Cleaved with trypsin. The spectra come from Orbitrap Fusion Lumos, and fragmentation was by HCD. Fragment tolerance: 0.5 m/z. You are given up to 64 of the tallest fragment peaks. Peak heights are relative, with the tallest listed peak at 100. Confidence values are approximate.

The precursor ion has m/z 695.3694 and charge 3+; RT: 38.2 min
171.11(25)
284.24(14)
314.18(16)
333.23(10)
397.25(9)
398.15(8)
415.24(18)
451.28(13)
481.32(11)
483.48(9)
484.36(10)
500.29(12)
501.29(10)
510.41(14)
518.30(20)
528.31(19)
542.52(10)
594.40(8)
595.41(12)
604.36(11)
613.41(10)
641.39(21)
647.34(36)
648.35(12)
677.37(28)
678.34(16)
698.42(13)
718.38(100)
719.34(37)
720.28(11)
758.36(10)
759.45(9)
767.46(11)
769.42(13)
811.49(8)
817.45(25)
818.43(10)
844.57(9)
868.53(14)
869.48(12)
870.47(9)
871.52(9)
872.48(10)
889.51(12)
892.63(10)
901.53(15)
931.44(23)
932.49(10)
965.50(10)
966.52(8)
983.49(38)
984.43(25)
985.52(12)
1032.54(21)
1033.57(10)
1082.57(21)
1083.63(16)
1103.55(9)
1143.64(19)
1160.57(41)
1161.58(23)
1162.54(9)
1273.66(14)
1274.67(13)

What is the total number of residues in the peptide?
A total of 21 residues.

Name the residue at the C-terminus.
Lysine (K)

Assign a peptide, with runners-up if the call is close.
* GILPTDTLLGATNVAENAGEK, probability 0.99

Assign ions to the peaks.
mz,ion
171.11,b2
284.24,b3
333.23,y3
500.29,y5-H2O
518.30,y5
647.34,y6
648.35,y6 M+1
698.42,b7
718.38,y7
719.34,y7 M+1
811.49,b8
817.45,y8
818.43,y8 M+1
931.44,y9
932.49,y9 M+1
1032.54,y10
1033.57,y10 M+1
1103.55,y11
1160.57,y12
1161.58,y12 M+1
1273.66,y13
1274.67,y13 M+1

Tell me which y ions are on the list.
y3, y5, y6, y7, y8, y9, y10, y11, y12 and y13.